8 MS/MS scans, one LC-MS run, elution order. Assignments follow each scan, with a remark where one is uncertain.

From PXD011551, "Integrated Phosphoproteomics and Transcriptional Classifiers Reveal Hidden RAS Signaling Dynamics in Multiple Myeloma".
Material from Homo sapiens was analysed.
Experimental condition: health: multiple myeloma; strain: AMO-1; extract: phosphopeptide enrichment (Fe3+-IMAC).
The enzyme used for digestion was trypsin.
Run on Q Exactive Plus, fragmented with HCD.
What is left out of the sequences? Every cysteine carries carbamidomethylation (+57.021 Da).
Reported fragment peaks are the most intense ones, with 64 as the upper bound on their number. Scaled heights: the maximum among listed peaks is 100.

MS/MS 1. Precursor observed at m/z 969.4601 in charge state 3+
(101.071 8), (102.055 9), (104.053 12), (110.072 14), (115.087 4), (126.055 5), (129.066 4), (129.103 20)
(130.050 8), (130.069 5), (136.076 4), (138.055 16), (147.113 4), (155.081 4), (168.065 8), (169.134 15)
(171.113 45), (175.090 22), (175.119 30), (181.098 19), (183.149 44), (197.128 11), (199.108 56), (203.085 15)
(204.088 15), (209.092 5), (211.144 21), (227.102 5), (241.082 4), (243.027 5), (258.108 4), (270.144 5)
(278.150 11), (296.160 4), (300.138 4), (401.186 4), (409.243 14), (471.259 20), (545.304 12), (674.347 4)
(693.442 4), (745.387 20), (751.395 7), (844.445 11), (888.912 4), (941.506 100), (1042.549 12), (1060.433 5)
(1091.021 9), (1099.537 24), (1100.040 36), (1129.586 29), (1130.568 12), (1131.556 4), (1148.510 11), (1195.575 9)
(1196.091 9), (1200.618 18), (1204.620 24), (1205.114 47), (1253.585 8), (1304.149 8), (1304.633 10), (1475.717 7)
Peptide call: MAPTPIPTRS(ph)PSDSSTASTPVAEQIER - 60%; else MAPTPIPTRSPS(ph)DSSTASTPVAEQIER - 10%; else MAPTPIPTRSPSDS(ph)STASTPVAEQIER - 10%; else MAPTPIPT(ph)RSPSDSSTASTPVAEQIER - 5%
The fragments leave the site open.
Identified fragments (first sequence):
- Q immonium, 101.071
- E immonium, 102.055
- M immonium, 104.053
- internal PV-CO, 169.134
- internal VA, 171.113
- a(2), 175.090
- y(1), 175.119
- internal PT-H2O, 181.098
- internal PI-CO, 183.149
- internal PV, 197.128
- internal PT, 199.108
- b(2), 203.085
- internal PI, 211.144
- internal EQ, 258.108
- internal APT, 270.144
- internal PTP-H2O, 278.150
- internal PTP, 296.160
- b(3), 300.138
- b(4), 401.186
- internal PTPI, 409.243
- y(8)²⁺, 471.259
- y(4), 545.304
- y(5), 674.347
- y(6), 745.387
- y(7), 844.445
- y(8), 941.506
- y(9), 1042.549
- y(21)-H3PO4²⁺, 1099.537
- y(21)-H3PO4²⁺ iso1, 1100.040
- y(10), 1129.586
- y(21)²⁺, 1148.510
- y(11), 1200.618
- y(23)-H3PO4²⁺, 1204.620
- y(23)-H3PO4²⁺ iso1, 1205.114
- y(23)²⁺, 1253.585
- y(14), 1475.717

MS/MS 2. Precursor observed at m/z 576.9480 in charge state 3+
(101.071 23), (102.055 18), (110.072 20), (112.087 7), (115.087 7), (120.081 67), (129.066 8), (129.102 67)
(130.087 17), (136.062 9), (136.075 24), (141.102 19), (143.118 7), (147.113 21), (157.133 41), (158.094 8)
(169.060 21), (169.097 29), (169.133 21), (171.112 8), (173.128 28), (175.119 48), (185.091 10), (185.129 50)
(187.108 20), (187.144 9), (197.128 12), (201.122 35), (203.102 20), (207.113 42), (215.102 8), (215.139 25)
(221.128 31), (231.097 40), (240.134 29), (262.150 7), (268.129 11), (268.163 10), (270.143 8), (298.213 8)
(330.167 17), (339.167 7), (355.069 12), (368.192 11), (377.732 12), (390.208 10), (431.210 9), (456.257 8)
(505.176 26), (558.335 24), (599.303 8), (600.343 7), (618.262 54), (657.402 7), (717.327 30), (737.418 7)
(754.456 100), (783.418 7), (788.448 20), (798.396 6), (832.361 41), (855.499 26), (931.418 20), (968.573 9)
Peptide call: TEVTPAAQVDVLY(ph)SR - 99%
Molecular formula: C72H118N19O28P
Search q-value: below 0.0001
Identified fragments:
- Q immonium, 101.071
- E immonium, 102.055
- R-NH3 immonium, 112.087
- Y immonium, 136.075
- y(1)-NH3, 158.094
- y(1), 175.119
- a(2), 203.102
- b(2), 231.097
- internal PAA, 240.134
- y(2), 262.150
- internal TPA, 270.143
- b(3), 330.167
- internal PAAQ, 368.192
- b(4), 431.210
- y(3), 505.176
- b(6), 599.303
- y(4), 618.262
- y(5), 717.327
- b(8), 798.396
- y(6), 832.361
- y(7), 931.418

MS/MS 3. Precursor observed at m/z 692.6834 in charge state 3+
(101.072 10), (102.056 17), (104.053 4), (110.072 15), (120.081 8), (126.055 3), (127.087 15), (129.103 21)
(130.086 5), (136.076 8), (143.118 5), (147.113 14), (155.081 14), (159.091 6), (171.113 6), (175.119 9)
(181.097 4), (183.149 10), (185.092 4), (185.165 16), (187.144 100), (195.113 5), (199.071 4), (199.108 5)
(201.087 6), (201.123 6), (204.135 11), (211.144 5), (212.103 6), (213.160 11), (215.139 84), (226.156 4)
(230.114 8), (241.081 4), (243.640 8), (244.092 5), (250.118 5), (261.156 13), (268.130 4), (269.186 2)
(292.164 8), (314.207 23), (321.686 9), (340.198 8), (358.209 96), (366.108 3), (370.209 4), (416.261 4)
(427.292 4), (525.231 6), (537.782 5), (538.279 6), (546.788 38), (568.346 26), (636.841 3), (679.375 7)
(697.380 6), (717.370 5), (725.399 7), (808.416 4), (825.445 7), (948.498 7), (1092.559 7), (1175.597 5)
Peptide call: TLVLSSSPTS(ph)PTQEPLPGGK - 90%
Molecular formula: C87H147N22O34P
Identified fragments:
- Q immonium, 101.072
- E immonium, 102.056
- internal PG-CO, 127.087
- y(1)-H2O, 129.103
- y(1)-NH3, 130.086
- y(1), 147.113
- internal PG, 155.081
- internal PT-CO, 171.113
- internal PT-H2O, 181.097
- internal PL-CO, 183.149
- internal SP, 185.092
- internal LV-CO, 185.165
- a(2), 187.144
- internal PT, 199.108
- internal LS, 201.123
- y(2), 204.135
- internal PL, 211.144
- internal PGG, 212.103
- internal LV, 213.160
- b(2), 215.139
- internal TQ, 230.114
- y(3), 261.156
- b(3), 314.207
- y(4)-H2O, 340.198
- y(4), 358.209
- internal PTS(ph), 366.108
- b(4), 427.292
- y(11)-H3PO4²⁺, 546.788
- y(6), 568.346
- y(7)-H2O, 679.375
- y(8)-NH3, 808.416
- y(8), 825.445
- y(11)-H3PO4, 1092.559

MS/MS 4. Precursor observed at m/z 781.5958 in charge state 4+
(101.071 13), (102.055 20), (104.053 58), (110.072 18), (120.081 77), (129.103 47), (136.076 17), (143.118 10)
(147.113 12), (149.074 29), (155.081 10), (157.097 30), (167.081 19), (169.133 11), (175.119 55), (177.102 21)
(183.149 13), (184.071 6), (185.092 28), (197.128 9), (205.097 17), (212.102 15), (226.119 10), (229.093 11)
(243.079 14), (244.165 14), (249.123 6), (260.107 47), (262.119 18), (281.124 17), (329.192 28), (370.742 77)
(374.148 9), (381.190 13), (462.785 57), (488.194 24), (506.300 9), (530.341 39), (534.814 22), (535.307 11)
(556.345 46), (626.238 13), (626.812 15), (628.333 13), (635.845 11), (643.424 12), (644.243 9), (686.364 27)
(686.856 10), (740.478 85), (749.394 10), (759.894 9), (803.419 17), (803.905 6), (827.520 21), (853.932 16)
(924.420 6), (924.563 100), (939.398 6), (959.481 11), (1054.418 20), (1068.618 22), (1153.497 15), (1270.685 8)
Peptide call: MQNNSS(ph)PSIS(ph)PNTSFTSDGSPSPLGGIKR - 60%; else MQNNSS(ph)PS(ph)ISPNTSFTSDGSPSPLGGIKR - 15%; else MQNNSSPS(ph)IS(ph)PNTSFTSDGSPSPLGGIKR - 10%; else MQNNS(ph)SPSIS(ph)PNTSFTSDGSPSPLGGIKR - 10%
The fragments leave the site open.
Identified fragments (first sequence):
- Q immonium, 101.071
- M immonium, 104.053
- F immonium, 120.081
- internal PS-CO, 157.097
- internal PS-H2O, 167.081
- y(1), 175.119
- internal PS, 185.092
- internal PN, 212.102
- internal NN, 229.093
- b(2)-NH3, 243.079
- internal FT, 249.123
- b(2), 260.107
- y(7)²⁺, 370.742
- b(3), 374.148
- y(9)²⁺, 462.785
- b(4), 488.194
- y(10)²⁺, 506.300
- y(5), 530.341
- y(11)²⁺, 534.814
- y(13)²⁺, 635.845
- y(6), 643.424
- b(6)-H3PO4, 644.243
- y(14)²⁺, 686.364
- y(7), 740.478
- y(15)²⁺, 759.894
- y(16)²⁺, 803.419
- y(8), 827.520
- y(17)²⁺, 853.932
- y(9), 924.563
- y(19)²⁺, 959.481
- y(11), 1068.618
- y(13), 1270.685

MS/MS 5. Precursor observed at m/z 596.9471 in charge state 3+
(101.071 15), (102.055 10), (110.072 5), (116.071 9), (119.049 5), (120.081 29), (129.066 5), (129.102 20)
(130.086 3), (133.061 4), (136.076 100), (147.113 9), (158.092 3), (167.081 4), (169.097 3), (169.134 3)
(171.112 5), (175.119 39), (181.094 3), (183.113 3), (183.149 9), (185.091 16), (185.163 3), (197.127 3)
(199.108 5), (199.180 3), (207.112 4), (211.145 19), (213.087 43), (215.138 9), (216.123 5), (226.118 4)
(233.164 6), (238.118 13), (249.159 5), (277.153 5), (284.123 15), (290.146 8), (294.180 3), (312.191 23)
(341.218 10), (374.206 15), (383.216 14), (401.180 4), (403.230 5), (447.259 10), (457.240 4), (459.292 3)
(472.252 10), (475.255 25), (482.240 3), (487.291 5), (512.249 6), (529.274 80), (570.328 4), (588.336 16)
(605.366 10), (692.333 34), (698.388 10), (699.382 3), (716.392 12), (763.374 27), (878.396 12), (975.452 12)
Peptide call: TPLYLQPDAYGS(ph)LDR - 99%
Molecular formula: C77H118N19O28P
Identified fragments:
- Q immonium, 101.071
- Y immonium, 136.076
- y(1)-NH3, 158.092
- a(2), 171.112
- y(1), 175.119
- b(2)-H2O, 181.094
- internal PL-CO, 183.149
- internal PD-CO, 185.091
- b(2), 199.108
- internal PL, 211.145
- internal PD, 213.087
- internal QP, 226.118
- internal LY-CO, 249.159
- internal LY, 277.153
- internal PDA, 284.123
- y(2), 290.146
- b(3)-H2O, 294.180
- b(3), 312.191
- internal PLY, 374.206
- y(3), 403.230
- a(4), 447.259
- b(4)-H2O, 457.240
- y(4)-H3PO4, 472.252
- b(4), 475.255
- internal PLYL, 487.291
- y(5)-H3PO4, 529.274
- b(5)-H2O, 570.328
- b(5), 588.336
- y(6)-H3PO4, 692.333
- b(6)-H2O, 698.388
- b(6), 716.392
- y(7)-H3PO4, 763.374
- y(8)-H3PO4, 878.396
- y(9)-H3PO4, 975.452

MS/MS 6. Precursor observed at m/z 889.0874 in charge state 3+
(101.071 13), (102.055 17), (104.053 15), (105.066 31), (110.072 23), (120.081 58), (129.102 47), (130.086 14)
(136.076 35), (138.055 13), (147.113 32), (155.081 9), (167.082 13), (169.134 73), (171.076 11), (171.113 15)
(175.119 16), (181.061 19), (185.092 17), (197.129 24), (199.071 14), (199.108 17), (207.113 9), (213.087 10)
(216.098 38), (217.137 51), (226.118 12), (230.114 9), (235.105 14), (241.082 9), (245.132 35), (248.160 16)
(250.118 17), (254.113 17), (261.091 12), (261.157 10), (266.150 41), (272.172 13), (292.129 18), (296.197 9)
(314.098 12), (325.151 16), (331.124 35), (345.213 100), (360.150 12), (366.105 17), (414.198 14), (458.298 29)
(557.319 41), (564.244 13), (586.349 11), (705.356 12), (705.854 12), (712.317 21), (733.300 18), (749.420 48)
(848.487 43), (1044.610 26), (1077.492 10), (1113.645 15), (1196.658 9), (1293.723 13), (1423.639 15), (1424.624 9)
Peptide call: LMETSMGFSSNAPTS(ph)PVVYQLPTK - 85%; else another sequence or form - 15%
Molecular formula: C114H182N27O40PS2
Identified fragments:
- Q immonium, 101.071
- E immonium, 102.055
- M immonium, 104.053
- F immonium, 120.081
- y(1)-H2O, 129.102
- y(1)-NH3, 130.086
- Y immonium, 136.076
- y(1), 147.113
- internal PV-CO, 169.134
- internal PT-CO, 171.113
- internal PV, 197.129
- internal PT, 199.108
- internal FS-CO, 207.113
- a(2), 217.137
- internal FS, 235.105
- b(2), 245.132
- y(2), 248.160
- internal ME, 261.091
- internal YQ, 292.129
- internal PVV, 296.197
- y(3), 345.213
- internal SSNA, 360.150
- internal PTS(ph), 366.105
- y(4), 458.298
- y(10)-H3PO4²⁺, 557.319
- y(5), 586.349
- y(12)²⁺, 705.356
- y(12)²⁺ iso1, 705.854
- y(6), 749.420
- y(7), 848.487
- y(9), 1044.610

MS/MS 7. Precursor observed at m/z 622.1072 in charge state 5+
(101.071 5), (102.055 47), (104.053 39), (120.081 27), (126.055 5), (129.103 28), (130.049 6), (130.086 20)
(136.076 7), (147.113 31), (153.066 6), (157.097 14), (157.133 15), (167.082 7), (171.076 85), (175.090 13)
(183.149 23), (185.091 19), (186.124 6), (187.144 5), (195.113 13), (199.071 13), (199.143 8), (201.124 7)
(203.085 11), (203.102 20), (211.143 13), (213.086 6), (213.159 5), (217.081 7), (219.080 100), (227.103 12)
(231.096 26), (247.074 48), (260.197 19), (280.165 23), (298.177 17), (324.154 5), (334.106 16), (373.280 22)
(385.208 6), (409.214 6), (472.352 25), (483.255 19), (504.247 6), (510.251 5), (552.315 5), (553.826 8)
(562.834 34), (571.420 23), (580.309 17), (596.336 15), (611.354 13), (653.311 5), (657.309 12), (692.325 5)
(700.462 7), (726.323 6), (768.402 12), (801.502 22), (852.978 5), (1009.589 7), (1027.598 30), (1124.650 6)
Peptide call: DMSPLS(ph)ETEMALGKDVTPPPETEVVLIK - 35%; else DMSPLSETEMALGKDVT(ph)PPPETEVVLIK - 35%; else DMSPLSET(ph)EMALGKDVTPPPETEVVLIK - 15%; else another sequence or form - 15%
The fragments leave the site open.
Identified fragments (first sequence):
- E immonium, 102.055
- M immonium, 104.053
- y(1)-H2O, 129.103
- y(1)-NH3, 130.086
- y(1), 147.113
- internal SP-CO, 157.097
- internal SP-H2O, 167.082
- internal MA-CO, 175.090
- internal PL-CO, 183.149
- internal SP, 185.091
- internal GK, 186.124
- y(3)²⁺, 187.144
- internal PP, 195.113
- internal VV, 199.143
- internal VT, 201.124
- internal MA, 203.085
- internal ET-CO, 203.102
- internal PL, 211.143
- internal ET-H2O, 213.086
- internal VL, 213.159
- a(2), 219.080
- internal PE, 227.103
- internal ET, 231.096
- b(2), 247.074
- y(2), 260.197
- internal SPL-H2O, 280.165
- internal SPL, 298.177
- internal PPE, 324.154
- b(3), 334.106
- y(3), 373.280
- y(4), 472.352
- y(10)-H2O²⁺, 553.826
- y(10)²⁺, 562.834
- y(5), 571.420
- y(11)²⁺, 611.354
- internal PPETEV, 653.311
- y(6), 700.462
- y(7), 801.502
- y(16)-NH3²⁺, 852.978
- y(9)-H2O, 1009.589
- y(9), 1027.598
- y(10), 1124.650

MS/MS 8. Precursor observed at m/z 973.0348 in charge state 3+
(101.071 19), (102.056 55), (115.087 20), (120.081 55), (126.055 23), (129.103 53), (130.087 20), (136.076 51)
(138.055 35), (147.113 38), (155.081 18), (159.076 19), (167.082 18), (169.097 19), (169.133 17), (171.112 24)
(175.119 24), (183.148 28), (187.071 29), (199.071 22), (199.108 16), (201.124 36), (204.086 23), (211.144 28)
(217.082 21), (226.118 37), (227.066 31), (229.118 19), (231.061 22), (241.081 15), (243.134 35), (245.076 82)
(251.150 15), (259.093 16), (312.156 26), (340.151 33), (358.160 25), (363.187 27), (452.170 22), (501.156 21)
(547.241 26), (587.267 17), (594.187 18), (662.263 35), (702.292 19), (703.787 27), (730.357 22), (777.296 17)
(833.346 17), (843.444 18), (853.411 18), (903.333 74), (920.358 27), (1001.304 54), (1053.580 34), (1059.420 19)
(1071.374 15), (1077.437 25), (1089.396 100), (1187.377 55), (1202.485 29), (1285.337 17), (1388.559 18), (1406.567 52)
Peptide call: EDLESMDKEVDDILGEGS(ph)DDS(ph)DSEK - 90%
Molecular formula: C109H175N27O60P2S
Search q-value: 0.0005
Identified fragments:
- a(1), 102.056
- y(1)-H2O, 129.103
- y(1)-NH3, 130.087
- y(1), 147.113
- a(2), 217.082
- b(2)-H2O, 227.066
- b(2), 245.076
- b(3)-H2O, 340.151
- b(3), 358.160
- y(3), 363.187
- y(9)-H3PO4²⁺, 501.156
- y(5)-H3PO4, 547.241
- y(11)-H3PO4²⁺, 594.187
- y(6)-H3PO4, 662.263
- b(12)²⁺, 703.787
- y(7)-H3PO4, 777.296
- y(9)-H3PO4, 1001.304
- b(9)-H2O, 1059.420
- b(9), 1077.437
- y(11)-H3PO4, 1187.377
- y(11), 1285.337
- b(12)-H2O, 1388.559
- b(12), 1406.567